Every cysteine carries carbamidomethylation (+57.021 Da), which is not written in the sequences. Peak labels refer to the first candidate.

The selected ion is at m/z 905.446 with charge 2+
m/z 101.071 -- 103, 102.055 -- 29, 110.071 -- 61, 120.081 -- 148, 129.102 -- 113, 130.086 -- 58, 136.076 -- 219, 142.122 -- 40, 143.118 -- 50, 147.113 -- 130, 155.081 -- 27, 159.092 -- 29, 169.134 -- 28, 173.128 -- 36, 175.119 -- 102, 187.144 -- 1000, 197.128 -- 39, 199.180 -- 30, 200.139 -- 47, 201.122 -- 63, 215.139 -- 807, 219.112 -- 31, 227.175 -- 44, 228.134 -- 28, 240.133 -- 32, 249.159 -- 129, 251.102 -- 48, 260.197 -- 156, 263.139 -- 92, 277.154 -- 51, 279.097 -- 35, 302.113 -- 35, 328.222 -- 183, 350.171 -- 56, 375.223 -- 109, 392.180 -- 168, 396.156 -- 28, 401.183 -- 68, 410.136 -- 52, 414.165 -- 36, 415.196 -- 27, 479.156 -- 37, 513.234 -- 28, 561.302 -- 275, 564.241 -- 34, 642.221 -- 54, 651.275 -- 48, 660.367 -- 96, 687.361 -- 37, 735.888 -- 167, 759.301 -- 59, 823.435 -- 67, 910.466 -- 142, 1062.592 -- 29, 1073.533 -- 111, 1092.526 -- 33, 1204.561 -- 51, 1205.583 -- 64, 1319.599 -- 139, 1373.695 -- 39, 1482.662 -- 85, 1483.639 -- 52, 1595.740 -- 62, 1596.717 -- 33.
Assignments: y_1 at 147.113; y_2 at 260.197; y_3 at 375.223; y_4 at 561.302; y_5 at 660.367; y_6 at 823.435; y_7 at 910.466; y_8 at 1073.533; y_9 at 1204.561; y_10 at 1319.599; y_11 at 1482.662; y_12 at 1595.740; b_2 at 215.139; b_3 at 328.222; y_1-H2O at 129.102; y_1-NH3 at 130.086; b_2-H2O at 197.128; a_2 at 187.144; internal IL-CO at 199.180; internal IL at 227.175; internal LY-CO at 249.159; internal YS at 251.102; internal YV at 263.139; internal LY at 277.154; internal YD at 279.097; internal WD at 302.113; internal SYV at 350.171; internal LYD at 392.180; internal YSY-H2O at 396.156; internal VWD at 401.183; internal YDM at 410.136; internal YSY at 414.165; internal WDI at 415.196; internal YSYV at 513.234; internal YVWD at 564.241; Imm-Y at 136.076; Imm-W at 159.092
Potential peptides:
* TILYDMYSYVWDIK (prob. 99%)
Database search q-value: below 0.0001
Protein match: Protein O-GlcNAcase (OGA, O60502)
Taxon: Homo sapiens
Neutral mass: 1808.877 Da
Order not fixed by the main ion series: T1-I2

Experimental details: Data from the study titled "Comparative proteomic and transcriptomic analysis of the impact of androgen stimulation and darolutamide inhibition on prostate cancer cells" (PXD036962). The sample analysed here came from Homo sapiens. Sample details: strain: VCaP; material: prostate cancer cell line. The digestion used trypsin. Data were collected with HCD fragmentation on Q Exactive Plus.